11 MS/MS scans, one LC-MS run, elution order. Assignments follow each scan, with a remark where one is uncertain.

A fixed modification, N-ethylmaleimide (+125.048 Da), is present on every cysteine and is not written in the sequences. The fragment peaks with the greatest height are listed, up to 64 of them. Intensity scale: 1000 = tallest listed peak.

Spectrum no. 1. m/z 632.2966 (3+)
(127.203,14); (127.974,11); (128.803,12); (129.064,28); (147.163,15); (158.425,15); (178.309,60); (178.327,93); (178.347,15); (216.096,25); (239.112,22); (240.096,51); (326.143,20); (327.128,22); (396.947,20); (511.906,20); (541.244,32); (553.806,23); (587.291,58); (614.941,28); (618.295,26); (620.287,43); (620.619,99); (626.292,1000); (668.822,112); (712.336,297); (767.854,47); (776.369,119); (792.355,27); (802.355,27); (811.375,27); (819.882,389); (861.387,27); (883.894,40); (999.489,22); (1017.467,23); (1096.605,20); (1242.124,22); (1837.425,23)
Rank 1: QQSQSYRPQSSNSQNR
Posterior probability: 99%
Other possibilities: none in contention
Calculated mass: 1893.8678 Da
Share of listed intensity explained: 78%
Backbone bonds with an ion: 8 of 15
Measured neutral mass: 1893.868 Da
Stretches of unproven order: P8-Q9, N12-R16
Interpreted peaks: 626.292 is prec-18(3+), 819.882 is y14(2+), 712.336 is y12(2+), 776.369 is y13(2+), 668.822 is y11(2+), 587.291 is y10(2+), 240.096 is b2-17, 767.854 is y13-17(2+), 541.244 is b5-18, 861.387 is b7-17, 811.375 is y14-17(2+), 792.355 is y7, 618.295 is y5, 216.096 is int QS, 1017.467 is y9, 239.112 is b2-18, 327.128 is b3-17, 326.143 is b3-18

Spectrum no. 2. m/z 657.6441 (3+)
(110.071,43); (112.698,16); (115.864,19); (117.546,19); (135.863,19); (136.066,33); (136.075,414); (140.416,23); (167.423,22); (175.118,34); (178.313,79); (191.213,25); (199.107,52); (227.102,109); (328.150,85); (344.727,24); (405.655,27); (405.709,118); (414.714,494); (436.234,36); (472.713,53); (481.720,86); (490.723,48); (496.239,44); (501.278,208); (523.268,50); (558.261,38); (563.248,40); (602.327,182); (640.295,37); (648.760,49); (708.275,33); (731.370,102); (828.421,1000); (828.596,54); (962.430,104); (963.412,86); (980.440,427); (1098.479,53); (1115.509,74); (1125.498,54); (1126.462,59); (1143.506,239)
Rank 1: QVHASPTDSGYPETPASAR
Posterior probability: 90%
Other possibilities: none in contention
Calculated mass: 1969.9130 Da
Share of listed intensity explained: 87%
Backbone bonds with an ion: 8 of 18
Measured neutral mass: 1969.910 Da
Stretches of unproven order: Q1-A4, P6-G10, P15-A18
Interpreted peaks: 828.421 is y8, 414.714 is y8(2+), 980.440 is b10, 136.075 is Y immonium, 1143.506 is b11, 501.278 is y5, 602.327 is y6, 405.709 is y8-18(2+), 227.102 is int PE, 962.430 is b10-18, 731.370 is y7, 481.720 is b10-18(2+), 963.412 is b10-17, 328.150 is int PET, 1115.509 is a11, 1126.462 is b11-17, 1125.498 is b11-18, 199.107 is int PT, 523.268 is b5, 490.723 is b10(2+), 496.239 is y9(2+), 110.071 is H immonium, 563.248 is b11-18(2+), 436.234 is b4, 175.118 is y1

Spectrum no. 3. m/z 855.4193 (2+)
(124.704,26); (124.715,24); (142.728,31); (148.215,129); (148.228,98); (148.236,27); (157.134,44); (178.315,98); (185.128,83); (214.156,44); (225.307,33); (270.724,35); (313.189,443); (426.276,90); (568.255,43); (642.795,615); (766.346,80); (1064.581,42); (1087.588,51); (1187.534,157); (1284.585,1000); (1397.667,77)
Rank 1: ALQLPPQEQADGEGEK
Posterior probability: 90%
Other possibilities: none in contention
Calculated mass: 1708.8268 Da
Share of listed intensity explained: 77%
Backbone bonds with an ion: 4 of 15
Protein: VLRF1 domain-containing protein (FGENESH: predicted gene_16.80, A0A0K3CQB2)
Organism: Rhodotorula toruloides
Measured neutral mass: 1708.824 Da
Stretches of unproven order: A1-L2, P6-K16
Interpreted peaks: 1284.585 is y12, 642.795 is y12(2+), 313.189 is b3, 1187.534 is y11, 426.276 is b4, 185.128 is b2, 1397.667 is y13, 157.134 is a2

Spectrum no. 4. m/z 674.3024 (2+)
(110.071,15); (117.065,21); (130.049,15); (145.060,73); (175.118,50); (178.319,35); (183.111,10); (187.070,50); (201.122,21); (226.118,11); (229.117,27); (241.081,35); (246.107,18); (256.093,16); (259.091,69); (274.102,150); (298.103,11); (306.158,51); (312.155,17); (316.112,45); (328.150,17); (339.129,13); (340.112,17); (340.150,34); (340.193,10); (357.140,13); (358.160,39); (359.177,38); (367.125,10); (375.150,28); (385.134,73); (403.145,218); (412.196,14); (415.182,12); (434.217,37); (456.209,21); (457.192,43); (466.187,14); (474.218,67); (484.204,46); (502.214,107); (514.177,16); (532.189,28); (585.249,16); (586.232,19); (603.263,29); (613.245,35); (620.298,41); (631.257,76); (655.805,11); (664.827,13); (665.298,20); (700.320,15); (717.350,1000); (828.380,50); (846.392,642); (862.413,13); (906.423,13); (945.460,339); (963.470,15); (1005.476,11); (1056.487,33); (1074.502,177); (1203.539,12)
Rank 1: SGEEVEPWQMR
Posterior probability: 99%
Other possibilities: none in contention
Calculated mass: 1346.5925 Da
Share of listed intensity explained: 90%
Backbone bonds with an ion: 9 of 10
Protein: BY PROTMAP: gi|472584823|gb|EMS22398.1| cell cycle arrest protein BUB3 [Rhodosporidium toruloides NP11] gi|647401042|emb|CDR46980.1| RHTO0S13e04346g1_1 [Rhodosporidium toruloides] (FGENESH: predicted gene_18.70, A0A0K3CRC7)
Organism: Rhodotorula toruloides
Measured neutral mass: 1346.590 Da
Stretches of unproven order: S1-G2
Interpreted peaks: 717.350 is y5, 846.392 is y6, 945.460 is y7, 403.145 is b4, 1074.502 is y8, 274.102 is b3, 502.214 is b5, 631.257 is b6, 145.060 is b2, 385.134 is b4-18, 259.091 is int EE, 474.218 is a5, 306.158 is y2, 828.380 is y6-18, 187.070 is int GE, 175.118 is y1, 484.204 is b5-18, 316.112 is int GEE, 620.298 is y4, 358.160 is int EEV, 359.177 is y5(2+), 434.217 is y3, 241.081 is int EE-18, 613.245 is b6-18, 340.150 is int EEV-18, 1056.487 is y8-18, 603.263 is y4-17, 375.150 is a4, 229.117 is int EV, 201.122 is int EV-28, 117.065 is a2, 665.298 is prec-18(2+), 246.107 is a3, 256.093 is b3-18, 700.320 is y5-17, 412.196 is int PWQ, 415.182 is y6-17(2+), 1203.539 is y9, 298.103 is int GEE-18

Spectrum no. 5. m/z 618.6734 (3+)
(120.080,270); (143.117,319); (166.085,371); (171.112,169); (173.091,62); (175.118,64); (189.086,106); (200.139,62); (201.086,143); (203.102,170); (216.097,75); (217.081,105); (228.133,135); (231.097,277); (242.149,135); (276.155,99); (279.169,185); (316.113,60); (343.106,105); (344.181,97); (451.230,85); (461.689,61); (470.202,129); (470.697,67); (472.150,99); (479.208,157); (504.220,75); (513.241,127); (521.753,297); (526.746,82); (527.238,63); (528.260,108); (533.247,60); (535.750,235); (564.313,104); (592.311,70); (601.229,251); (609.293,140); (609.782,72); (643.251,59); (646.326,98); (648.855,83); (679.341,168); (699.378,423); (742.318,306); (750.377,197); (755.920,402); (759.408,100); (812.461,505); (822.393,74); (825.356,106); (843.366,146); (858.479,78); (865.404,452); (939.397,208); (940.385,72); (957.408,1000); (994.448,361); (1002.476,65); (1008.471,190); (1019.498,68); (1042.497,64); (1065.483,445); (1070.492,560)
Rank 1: TEIITLTSHVLSQQQR
Posterior probability: 99%
Other possibilities: none in contention
Calculated mass: 1853.0007 Da
Share of listed intensity explained: 21%
Backbone bonds with an ion: 9 of 15
Measured neutral mass: 1852.998 Da
Stretches of unproven order: T1-E2, T7-H9, S12-Q15
Interpreted peaks: 812.461 is y14(2+), 699.378 is y12(2+), 755.920 is y13(2+), 231.097 is b2, 203.102 is a2, 759.408 is y6, 646.326 is y5, 344.181 is b3, 648.855 is y11(2+), 858.479 is y7, 592.311 is y10(2+), 175.118 is y1

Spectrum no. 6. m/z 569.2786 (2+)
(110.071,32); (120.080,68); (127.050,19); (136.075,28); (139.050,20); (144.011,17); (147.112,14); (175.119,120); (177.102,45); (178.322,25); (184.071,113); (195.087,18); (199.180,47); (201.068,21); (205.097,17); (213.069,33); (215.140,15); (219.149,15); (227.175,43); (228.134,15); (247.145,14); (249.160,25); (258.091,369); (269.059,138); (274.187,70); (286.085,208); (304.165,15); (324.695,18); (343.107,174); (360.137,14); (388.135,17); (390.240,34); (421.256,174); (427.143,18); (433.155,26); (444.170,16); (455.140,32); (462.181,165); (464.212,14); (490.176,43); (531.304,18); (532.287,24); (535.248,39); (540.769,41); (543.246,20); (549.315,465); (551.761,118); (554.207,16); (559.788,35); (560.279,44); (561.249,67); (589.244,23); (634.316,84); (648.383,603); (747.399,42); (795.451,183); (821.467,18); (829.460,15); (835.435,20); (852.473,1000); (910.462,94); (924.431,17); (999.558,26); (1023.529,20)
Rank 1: GCGFVQFVR
Posterior probability: 99%
Other possibilities: none in contention
Calculated mass: 1136.5437 Da
Share of listed intensity explained: 75%
Backbone bonds with an ion: 8 of 8
Measured neutral mass: 1136.543 Da
Stretches of unproven order: none
Interpreted peaks: 852.473 is y7, 648.383 is y5, 549.315 is y4, 258.091 is a2, 286.085 is b2, 795.451 is y6, 421.256 is y3, 343.107 is b3, 462.181 is a4, 175.119 is y1, 274.187 is y2, 120.080 is F immonium, 561.249 is a5, 177.102 is int GF-28, 560.279 is prec-18(2+), 490.176 is b4, 540.769 is y8(2+), 433.155 is int CGF, 532.287 is y4-17, 589.244 is b5, 531.304 is y4-18, 324.695 is y5(2+), 205.097 is int GF, 228.134 is int VQ, 304.165 is int GFV, 219.149 is int FV-28, 247.145 is int FV

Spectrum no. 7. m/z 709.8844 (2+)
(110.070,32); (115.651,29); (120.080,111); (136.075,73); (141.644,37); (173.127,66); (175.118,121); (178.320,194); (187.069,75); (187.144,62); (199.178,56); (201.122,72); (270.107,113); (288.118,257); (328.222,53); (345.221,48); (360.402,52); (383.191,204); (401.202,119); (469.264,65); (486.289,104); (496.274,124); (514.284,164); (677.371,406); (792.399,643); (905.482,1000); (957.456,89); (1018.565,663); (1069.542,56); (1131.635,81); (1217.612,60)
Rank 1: GETLLLDGQFVAR
Posterior probability: 99%
Other possibilities: none in contention
Calculated mass: 1417.7565 Da
Share of listed intensity explained: 82%
Backbone bonds with an ion: 8 of 12
Measured neutral mass: 1417.754 Da
Stretches of unproven order: G1-E2, G8-F10, V11-A12
Interpreted peaks: 905.482 is y8, 1018.565 is y9, 792.399 is y7, 677.371 is y6, 288.118 is b3, 383.191 is b4-18, 514.284 is b5, 496.274 is b5-18, 175.118 is y1, 401.202 is b4, 270.107 is b3-18, 120.080 is F immonium, 486.289 is a5, 1131.635 is y10, 187.069 is b2, 328.222 is int TLL, 345.221 is y3

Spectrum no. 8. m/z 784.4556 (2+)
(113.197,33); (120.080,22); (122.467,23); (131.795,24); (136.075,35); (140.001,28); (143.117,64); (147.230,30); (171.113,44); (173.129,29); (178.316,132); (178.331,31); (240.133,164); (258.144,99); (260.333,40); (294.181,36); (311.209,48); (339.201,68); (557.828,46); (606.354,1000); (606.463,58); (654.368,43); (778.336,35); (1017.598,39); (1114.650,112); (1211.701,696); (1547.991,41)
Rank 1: GISVPPGLSITALSQK
Posterior probability: 90%
Other possibilities: none in contention
Calculated mass: 1566.8981 Da
Share of listed intensity explained: 78%
Backbone bonds with an ion: 5 of 15
Measured neutral mass: 1566.897 Da
Stretches of unproven order: G1-I2, G7-K16
Interpreted peaks: 606.354 is y12(2+), 1211.701 is y12, 240.133 is b3-18, 1114.650 is y11, 258.144 is b3, 339.201 is b4-18, 143.117 is a2, 557.828 is y11(2+), 171.113 is b2, 1017.598 is y10, 294.181 is int VPP

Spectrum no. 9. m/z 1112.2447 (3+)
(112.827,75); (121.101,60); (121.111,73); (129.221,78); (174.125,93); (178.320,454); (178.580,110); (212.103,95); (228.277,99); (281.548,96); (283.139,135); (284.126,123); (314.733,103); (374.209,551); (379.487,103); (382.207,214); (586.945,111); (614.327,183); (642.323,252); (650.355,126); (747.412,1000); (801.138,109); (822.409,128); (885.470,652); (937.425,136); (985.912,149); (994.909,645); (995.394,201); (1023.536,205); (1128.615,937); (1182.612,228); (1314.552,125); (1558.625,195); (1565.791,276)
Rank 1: VPAITSPFPNASPNATPGPYGGLPGGAVPPPPPSR
Posterior probability: 60%
Other possibilities: none in contention
Measured neutral mass: 3333.712 Da
Interpreted peaks: 747.412 is y7, 1128.615 is y12, 885.470 is y19(2+), 374.209 is y7(2+), 1565.791 is b16, 1182.612 is b12, 382.207 is int PGGAV, 283.139 is int PNA, 650.355 is y6, 212.103 is int PN

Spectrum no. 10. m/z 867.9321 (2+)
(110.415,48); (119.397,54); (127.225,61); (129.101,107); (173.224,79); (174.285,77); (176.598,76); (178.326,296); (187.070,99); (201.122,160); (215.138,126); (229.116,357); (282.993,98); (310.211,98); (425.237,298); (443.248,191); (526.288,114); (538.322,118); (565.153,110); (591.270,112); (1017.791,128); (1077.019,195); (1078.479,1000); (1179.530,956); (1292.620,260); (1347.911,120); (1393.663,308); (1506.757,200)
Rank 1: VELTITPDFQWEEK
Posterior probability: 90%
Other possibilities: none in contention
Calculated mass: 1733.8512 Da
Share of listed intensity explained: 72%
Backbone bonds with an ion: 6 of 13
Measured neutral mass: 1733.850 Da
Stretches of unproven order: V1-E2, P7-Q10, W11-K14
Interpreted peaks: 1078.479 is y8, 1179.530 is y9, 229.116 is b2, 1393.663 is y11, 425.237 is b4-18, 1292.620 is y10, 1506.757 is y12, 443.248 is b4, 201.122 is a2, 215.138 is int LT, 538.322 is b5-18, 591.270 is y4, 129.101 is y1-18

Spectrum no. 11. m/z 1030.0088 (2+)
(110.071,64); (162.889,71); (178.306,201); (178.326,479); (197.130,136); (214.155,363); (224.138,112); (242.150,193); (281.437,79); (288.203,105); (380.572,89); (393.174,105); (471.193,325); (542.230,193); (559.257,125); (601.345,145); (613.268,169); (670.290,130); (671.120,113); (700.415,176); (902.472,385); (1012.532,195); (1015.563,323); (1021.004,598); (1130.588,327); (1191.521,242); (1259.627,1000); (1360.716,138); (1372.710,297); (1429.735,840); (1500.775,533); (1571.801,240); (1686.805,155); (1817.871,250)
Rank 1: QIMDAAGIEDLSDVQNALR
Posterior probability: 99%
Other possibilities: none in contention
Calculated mass: 2058.0052 Da
Share of listed intensity explained: 77%
Backbone bonds with an ion: 12 of 18
Measured neutral mass: 2058.003 Da
Stretches of unproven order: Q1-I2, M3-D4, S12-D13, Q15-A17, L18-R19
Interpreted peaks: 1259.627 is y11, 1429.735 is y13, 1021.004 is prec-18(2+), 1500.775 is y14, 902.472 is y8, 214.155 is a2, 1130.588 is y10, 471.193 is b4-17, 1015.563 is y9, 1372.710 is y12, 1817.871 is y17, 1571.801 is y15, 542.230 is b5-17, 242.150 is b2, 700.415 is y6, 613.268 is b6-17, 601.345 is y5, 670.290 is b7-17, 559.257 is b5, 224.138 is b2-18, 288.203 is y2

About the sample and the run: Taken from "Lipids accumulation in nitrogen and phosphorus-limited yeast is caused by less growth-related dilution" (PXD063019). The study's record names Yarrowia lipolytica and Rhodotorula toruloides. The sample: strain: IFO0880; material: cells; method: label-free data-dependent acquisition, Orbitrap Fusion Lumos. The proteins were cleaved with trypsin. Fragmentation technique: HCD.